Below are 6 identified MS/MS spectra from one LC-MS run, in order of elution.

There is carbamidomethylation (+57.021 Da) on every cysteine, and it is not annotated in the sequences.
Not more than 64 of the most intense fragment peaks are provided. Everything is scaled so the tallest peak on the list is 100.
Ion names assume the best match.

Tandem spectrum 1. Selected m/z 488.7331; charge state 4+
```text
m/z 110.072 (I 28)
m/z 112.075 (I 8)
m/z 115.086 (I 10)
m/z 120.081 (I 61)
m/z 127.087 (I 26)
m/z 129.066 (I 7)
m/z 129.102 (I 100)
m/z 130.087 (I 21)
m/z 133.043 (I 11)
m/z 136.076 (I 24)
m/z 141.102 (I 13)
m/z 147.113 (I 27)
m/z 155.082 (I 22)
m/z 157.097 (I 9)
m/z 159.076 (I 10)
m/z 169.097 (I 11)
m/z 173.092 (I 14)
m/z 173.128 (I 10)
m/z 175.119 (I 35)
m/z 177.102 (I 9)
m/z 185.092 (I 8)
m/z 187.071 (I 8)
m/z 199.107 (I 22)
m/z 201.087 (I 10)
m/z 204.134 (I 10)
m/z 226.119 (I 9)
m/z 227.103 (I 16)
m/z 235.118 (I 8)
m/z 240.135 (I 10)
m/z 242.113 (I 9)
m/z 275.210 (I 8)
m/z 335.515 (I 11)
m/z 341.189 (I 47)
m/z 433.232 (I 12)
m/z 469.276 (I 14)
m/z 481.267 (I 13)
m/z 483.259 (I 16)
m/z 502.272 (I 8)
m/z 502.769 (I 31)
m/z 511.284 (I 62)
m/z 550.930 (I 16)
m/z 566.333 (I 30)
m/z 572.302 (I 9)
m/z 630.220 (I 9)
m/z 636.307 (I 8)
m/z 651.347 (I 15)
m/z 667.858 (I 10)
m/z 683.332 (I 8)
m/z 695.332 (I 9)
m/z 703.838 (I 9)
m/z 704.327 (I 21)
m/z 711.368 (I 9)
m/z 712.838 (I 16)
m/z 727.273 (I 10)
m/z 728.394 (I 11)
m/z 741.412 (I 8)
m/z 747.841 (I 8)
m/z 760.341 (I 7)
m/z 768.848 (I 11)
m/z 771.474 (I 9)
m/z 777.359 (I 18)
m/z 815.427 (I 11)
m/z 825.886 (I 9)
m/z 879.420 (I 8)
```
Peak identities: [(511.284, "y7²⁺"), (120.081, "imm. F"), (341.189, "y7³⁺"), (175.119, "y1"), (502.769, "y7-NH3²⁺"), (110.072, "imm. H"), (136.076, "imm. Y"), (704.327, "y11-NH3²⁺"), (777.359, "y12²⁺"), (712.838, "y11²⁺"), (550.930, "y13³⁺"), (768.848, "y12-NH3²⁺"), (728.394, "y5"), (133.043, "imm. C(cam)"), (630.220, "internal-PEGCAD"), (825.886, "y13²⁺"), (711.368, "y5-NH3"), (703.838, "y11-H2O²⁺"), (177.102, "a2")]
Rank 1: FGPPEGCADHRPHRYR (prob. 0.90)
PTMs: only the fixed ones | Molecular formula: C84H122N30O23S | Calculated mass: 1950.9020 Da | Precursor mass error: +0.7 ppm

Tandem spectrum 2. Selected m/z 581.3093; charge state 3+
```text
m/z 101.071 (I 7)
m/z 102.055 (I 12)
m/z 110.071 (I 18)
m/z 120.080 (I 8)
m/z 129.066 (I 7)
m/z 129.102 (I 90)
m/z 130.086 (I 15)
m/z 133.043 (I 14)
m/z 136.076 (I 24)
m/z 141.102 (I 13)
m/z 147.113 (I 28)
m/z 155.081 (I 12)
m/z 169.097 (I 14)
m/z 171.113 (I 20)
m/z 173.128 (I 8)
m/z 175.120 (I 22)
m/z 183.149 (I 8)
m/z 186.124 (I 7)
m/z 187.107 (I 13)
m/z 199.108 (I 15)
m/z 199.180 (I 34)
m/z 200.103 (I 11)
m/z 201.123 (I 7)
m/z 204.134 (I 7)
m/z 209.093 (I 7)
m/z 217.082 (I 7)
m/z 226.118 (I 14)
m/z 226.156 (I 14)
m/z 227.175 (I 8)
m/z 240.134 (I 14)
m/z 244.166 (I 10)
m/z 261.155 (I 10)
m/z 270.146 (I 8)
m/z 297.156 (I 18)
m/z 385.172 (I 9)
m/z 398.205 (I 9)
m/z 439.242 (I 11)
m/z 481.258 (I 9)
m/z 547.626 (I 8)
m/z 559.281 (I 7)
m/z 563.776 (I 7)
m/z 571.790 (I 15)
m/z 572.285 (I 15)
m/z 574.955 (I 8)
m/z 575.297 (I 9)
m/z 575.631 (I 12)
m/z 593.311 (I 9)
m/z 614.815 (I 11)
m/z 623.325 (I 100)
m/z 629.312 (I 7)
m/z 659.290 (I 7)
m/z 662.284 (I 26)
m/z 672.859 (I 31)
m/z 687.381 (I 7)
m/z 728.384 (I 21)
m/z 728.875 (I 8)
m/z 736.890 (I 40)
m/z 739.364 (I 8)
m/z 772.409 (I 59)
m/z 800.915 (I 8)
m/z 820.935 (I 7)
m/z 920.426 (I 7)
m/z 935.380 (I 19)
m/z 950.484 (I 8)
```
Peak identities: [(623.325, "y11²⁺"), (772.409, "y14²⁺"), (736.890, "y13²⁺"), (672.859, "y12²⁺"), (175.120, "y1"), (728.384, "y13-NH3²⁺"), (171.113, "a2"), (110.071, "imm. H"), (297.156, "internal-PAQ"), (199.108, "b2"), (169.097, "internal-PA"), (226.118, "internal-QP"), (141.102, "internal-PA-CO"), (155.081, "internal-PG"), (575.631, "parent-NH3³⁺"), (200.103, "internal-AQ"), (439.242, "y7²⁺"), (593.311, "y5"), (575.297, "b11²⁺"), (398.205, "b4"), (270.146, "b3"), (547.626, "y15³⁺"), (820.935, "y15²⁺"), (101.071, "imm. Q")]
Rank 1: TPAQVPGVDRQPPHSR (prob. 0.99)
PTMs: none | Molecular formula: C74H120N26O23 | Calculated mass: 1740.9020 Da | Precursor mass error: +2.4 ppm

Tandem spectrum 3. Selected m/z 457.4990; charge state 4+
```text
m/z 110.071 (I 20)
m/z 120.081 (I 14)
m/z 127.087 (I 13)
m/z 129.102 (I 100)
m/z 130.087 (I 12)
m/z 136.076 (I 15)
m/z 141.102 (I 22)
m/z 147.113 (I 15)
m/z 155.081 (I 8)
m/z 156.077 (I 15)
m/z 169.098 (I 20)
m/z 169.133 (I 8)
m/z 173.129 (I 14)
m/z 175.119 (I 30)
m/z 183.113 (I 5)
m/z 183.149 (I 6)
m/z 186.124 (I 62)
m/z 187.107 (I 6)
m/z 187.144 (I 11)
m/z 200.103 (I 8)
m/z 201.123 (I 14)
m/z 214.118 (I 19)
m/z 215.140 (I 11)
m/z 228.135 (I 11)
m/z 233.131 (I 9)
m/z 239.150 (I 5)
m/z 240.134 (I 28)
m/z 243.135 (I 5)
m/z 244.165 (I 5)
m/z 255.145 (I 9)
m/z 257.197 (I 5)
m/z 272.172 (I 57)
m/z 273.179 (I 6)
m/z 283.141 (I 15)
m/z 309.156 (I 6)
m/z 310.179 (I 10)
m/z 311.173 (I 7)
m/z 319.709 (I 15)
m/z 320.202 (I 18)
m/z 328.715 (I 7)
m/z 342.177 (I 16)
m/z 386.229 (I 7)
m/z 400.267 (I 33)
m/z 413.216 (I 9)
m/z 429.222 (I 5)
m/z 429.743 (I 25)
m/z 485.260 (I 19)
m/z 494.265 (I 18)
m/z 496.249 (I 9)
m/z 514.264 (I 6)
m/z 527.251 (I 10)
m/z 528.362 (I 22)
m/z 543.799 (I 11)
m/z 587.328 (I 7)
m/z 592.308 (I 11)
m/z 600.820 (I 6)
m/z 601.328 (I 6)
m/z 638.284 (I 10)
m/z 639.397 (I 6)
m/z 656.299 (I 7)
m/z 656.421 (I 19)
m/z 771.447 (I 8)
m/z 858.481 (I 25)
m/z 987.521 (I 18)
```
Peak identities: [(186.124, "a2"), (272.172, "y2"), (400.267, "y3"), (175.119, "y1"), (429.743, "y7²⁺"), (858.481, "y7"), (528.362, "y4"), (214.118, "b2"), (656.421, "y5"), (485.260, "y8-H2O²⁺"), (320.202, "y5-NH3²⁺"), (494.265, "y8²⁺"), (987.521, "y8"), (342.177, "b3"), (543.799, "y9²⁺"), (187.144, "internal-TL-CO"), (215.140, "internal-TL"), (228.135, "internal-VQ"), (592.308, "y10-NH3²⁺"), (496.249, "b5-H2O"), (255.145, "y2-NH3"), (413.216, "b4"), (200.103, "internal-QA"), (771.447, "y6"), (328.715, "y5²⁺"), (386.229, "y6²⁺"), (639.397, "y5-NH3"), (514.264, "b5"), (600.820, "y10²⁺"), (257.197, "internal-KK")]
Rank 1: NVQATLNVESDQKKPR (prob. 0.99)
PTMs: none | Molecular formula: C76H131N25O27 | Calculated mass: 1825.9646 Da | Precursor mass error: +1.2 ppm

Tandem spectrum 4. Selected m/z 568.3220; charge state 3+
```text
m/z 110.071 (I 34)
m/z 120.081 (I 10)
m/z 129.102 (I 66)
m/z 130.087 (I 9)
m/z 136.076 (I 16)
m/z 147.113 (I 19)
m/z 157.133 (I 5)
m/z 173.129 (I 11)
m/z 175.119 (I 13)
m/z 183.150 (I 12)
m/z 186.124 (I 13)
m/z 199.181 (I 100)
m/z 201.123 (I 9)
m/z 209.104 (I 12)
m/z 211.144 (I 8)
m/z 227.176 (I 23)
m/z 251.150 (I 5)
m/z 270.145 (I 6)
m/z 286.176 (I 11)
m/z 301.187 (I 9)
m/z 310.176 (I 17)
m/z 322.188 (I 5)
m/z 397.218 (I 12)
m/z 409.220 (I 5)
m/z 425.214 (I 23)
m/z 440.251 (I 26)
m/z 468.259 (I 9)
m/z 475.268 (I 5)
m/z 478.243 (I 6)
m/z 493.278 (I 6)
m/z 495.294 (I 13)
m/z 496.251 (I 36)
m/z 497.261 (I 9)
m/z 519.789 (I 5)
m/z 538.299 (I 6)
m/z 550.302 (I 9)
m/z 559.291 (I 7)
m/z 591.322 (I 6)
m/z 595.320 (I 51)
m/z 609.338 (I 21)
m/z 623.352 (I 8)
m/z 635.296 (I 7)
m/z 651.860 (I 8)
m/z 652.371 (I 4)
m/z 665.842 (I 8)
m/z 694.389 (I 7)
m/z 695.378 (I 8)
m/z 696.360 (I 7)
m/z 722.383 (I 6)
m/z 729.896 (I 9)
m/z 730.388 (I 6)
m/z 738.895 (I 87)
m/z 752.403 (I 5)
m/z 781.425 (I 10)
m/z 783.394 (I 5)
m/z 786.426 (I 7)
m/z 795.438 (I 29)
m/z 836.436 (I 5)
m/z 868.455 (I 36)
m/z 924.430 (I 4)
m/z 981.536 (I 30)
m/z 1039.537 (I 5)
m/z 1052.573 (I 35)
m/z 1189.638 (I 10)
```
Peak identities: [(199.181, "a2"), (738.895, "y14²⁺"), (129.102, "y1-H2O"), (595.320, "y11²⁺"), (868.455, "y8"), (1052.573, "y10"), (110.071, "imm. H"), (981.536, "y9"), (795.438, "y15²⁺"), (425.214, "internal-SSIH"), (227.176, "b2"), (147.113, "y1"), (310.176, "y2"), (136.076, "imm. Y"), (495.294, "y4"), (186.124, "internal-GK"), (209.104, "internal-HA"), (173.129, "internal-IS-CO"), (1189.638, "y11"), (781.425, "y7"), (130.087, "y1-NH3"), (729.896, "y14-H2O²⁺"), (201.123, "internal-IS"), (695.378, "y13²⁺"), (623.352, "y5"), (651.860, "y12²⁺"), (786.426, "y15-H2O²⁺"), (694.389, "y6"), (730.388, "y14-NH3²⁺"), (409.220, "internal-SIHA"), (251.150, "internal-IH"), (322.188, "internal-IHA")]
Rank 1: IISSIHAISSAQGKYK (prob. 0.99)
PTMs: none | Molecular formula: C76H127N21O23 | Calculated mass: 1701.9414 Da | Precursor mass error: +1.6 ppm

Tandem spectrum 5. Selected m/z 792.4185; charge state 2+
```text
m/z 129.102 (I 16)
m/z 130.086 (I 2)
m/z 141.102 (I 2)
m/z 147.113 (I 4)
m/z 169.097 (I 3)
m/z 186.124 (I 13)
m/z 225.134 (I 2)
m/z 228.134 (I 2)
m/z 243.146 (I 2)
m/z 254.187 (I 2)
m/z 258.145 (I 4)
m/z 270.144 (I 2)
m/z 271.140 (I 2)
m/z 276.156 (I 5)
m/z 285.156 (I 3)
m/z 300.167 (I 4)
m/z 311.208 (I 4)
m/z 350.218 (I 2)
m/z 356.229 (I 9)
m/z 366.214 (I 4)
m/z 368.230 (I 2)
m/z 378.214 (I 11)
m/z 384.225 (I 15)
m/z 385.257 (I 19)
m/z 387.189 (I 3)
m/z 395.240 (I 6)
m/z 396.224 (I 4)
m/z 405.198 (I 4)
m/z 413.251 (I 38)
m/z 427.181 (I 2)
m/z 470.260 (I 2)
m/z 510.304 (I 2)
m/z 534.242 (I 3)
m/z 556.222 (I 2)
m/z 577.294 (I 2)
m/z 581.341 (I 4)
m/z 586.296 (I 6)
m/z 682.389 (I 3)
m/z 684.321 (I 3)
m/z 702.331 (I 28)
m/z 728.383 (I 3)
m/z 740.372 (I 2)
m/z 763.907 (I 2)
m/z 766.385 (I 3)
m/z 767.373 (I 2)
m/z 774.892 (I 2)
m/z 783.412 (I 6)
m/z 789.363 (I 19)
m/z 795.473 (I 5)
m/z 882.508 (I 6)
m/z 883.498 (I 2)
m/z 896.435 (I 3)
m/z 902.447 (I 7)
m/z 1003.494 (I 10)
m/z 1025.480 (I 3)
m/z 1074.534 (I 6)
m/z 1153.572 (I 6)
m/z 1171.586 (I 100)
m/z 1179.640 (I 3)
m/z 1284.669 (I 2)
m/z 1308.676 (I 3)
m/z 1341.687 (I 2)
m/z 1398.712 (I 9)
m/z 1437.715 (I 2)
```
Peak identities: [(1171.586, "y11"), (413.251, "b5"), (702.331, "y6"), (385.257, "a5"), (789.363, "y7"), (129.102, "y1-H2O"), (186.124, "b2"), (1003.494, "y9"), (356.229, "internal-KGGL"), (1398.712, "y14"), (902.447, "y8"), (586.296, "y11²⁺"), (395.240, "b5-H2O"), (882.508, "b10"), (783.412, "parent-H2O²⁺"), (1074.534, "y10"), (1153.572, "y11-H2O"), (276.156, "y2"), (795.473, "b9"), (300.167, "b4"), (258.145, "y2-H2O"), (396.224, "b5-NH3"), (405.198, "y3"), (147.113, "y1"), (581.341, "b7"), (169.097, "b2-NH3"), (682.389, "b8"), (1308.676, "b14"), (534.242, "y4"), (387.189, "y3-H2O"), (684.321, "y6-H2O"), (1179.640, "b13"), (470.260, "internal-PATLS"), (228.134, "internal-GGL"), (225.134, "b3-H2O"), (556.222, "internal-PAEEE"), (1341.687, "y13"), (763.907, "y15²⁺"), (1284.669, "y12"), (1437.715, "b15"), (577.294, "y11-H2O²⁺"), (427.181, "internal-PAEE"), (243.146, "b3"), (510.304, "b6"), (270.144, "internal-PAT"), (130.086, "y1-NH3")]
Rank 1: GKGGLPATLSPAEEEK (prob. 0.99)
PTMs: none | Molecular formula: C68H114N18O25 | Calculated mass: 1582.8203 Da | Precursor mass error: +1.4 ppm

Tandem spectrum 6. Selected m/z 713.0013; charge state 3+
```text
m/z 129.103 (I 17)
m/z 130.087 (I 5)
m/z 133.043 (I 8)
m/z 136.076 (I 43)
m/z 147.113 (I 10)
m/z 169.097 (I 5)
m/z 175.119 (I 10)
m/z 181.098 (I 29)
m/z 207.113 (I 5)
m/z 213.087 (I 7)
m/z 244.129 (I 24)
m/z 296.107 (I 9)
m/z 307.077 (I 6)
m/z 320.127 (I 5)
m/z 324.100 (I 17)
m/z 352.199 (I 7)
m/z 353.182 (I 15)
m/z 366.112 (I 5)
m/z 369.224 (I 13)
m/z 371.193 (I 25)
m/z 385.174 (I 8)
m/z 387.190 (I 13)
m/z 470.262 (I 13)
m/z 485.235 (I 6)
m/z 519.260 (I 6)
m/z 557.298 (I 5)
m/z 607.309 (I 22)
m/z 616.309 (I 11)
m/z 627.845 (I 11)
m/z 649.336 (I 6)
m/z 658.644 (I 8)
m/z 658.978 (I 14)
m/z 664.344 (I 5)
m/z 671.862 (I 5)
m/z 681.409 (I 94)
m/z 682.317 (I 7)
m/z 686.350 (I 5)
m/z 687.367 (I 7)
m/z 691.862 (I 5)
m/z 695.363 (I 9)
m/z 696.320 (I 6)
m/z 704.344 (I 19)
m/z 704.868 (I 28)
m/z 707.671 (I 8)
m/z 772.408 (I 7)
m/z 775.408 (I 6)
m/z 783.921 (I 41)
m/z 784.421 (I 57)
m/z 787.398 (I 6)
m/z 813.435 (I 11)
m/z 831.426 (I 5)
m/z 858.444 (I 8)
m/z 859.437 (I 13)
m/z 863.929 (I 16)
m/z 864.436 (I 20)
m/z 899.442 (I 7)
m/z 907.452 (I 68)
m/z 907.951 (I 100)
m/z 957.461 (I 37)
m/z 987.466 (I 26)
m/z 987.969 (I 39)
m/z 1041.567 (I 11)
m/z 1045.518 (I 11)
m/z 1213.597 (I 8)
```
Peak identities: [(907.951, "y14²⁺ iso1"), (907.452, "y14²⁺"), (784.421, "y12²⁺ iso1"), (136.076, "imm. Y"), (783.921, "y12²⁺"), (987.969, "y15²⁺ iso1"), (987.466, "y15²⁺"), (864.436, "y13²⁺ iso1"), (324.100, "b2"), (863.929, "y13²⁺"), (658.978, "y15³⁺ iso1"), (369.224, "y3"), (175.119, "y1"), (296.107, "a2"), (658.644, "y15³⁺"), (133.043, "imm. C(cam)"), (772.408, "y6"), (352.199, "y3-NH3"), (775.408, "y12-NH3²⁺")]
Rank 1: YCSCPQLRHYFQQPPR (prob. 0.90)
PTMs: only the fixed ones | Molecular formula: C94H137N29O25S2 | Calculated mass: 2135.9782 Da | Precursor mass error: +1.8 ppm

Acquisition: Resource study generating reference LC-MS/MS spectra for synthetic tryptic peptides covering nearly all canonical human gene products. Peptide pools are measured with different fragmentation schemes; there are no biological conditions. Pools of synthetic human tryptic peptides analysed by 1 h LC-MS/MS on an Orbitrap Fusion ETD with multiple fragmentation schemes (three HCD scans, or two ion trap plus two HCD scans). Fragment ions were generated by HCD. Source: synthetic peptides.